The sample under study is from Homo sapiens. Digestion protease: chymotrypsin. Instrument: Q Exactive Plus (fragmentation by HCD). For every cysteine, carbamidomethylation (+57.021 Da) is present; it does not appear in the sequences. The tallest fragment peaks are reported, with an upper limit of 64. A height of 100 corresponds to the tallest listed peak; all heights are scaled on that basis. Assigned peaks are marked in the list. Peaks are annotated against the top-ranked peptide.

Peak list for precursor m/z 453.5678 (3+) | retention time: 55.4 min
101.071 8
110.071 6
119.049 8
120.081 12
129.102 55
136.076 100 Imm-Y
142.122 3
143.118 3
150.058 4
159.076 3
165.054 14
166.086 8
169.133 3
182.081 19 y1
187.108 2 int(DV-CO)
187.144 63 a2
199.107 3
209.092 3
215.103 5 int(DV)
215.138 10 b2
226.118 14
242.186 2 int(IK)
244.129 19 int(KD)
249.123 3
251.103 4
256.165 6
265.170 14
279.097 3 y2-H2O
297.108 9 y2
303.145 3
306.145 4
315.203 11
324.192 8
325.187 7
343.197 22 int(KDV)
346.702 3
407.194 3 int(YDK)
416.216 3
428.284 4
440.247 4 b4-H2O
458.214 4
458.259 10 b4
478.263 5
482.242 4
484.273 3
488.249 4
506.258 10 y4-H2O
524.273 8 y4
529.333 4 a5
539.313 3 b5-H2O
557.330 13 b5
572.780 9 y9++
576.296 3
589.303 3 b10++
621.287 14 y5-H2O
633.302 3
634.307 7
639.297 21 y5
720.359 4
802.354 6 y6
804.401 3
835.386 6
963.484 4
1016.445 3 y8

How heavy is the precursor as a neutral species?
1357.682 Da, the result of (m/z minus 1.00728) times 3.

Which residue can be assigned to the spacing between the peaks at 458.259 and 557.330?
Observed difference: 99.071. Matching residue: valine (V). Residue mass: 99.068.

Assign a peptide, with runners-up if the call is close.
TIKDVYDKVDY
Probability correct: 99%

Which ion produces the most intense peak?
The ion Imm-Y gives the peak at m/z 136.076; it corresponds to the immonium ion of tyrosine.

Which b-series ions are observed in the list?
b2, b4, b5 and b10.

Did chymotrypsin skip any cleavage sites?
Count: 1. Location: after Y6.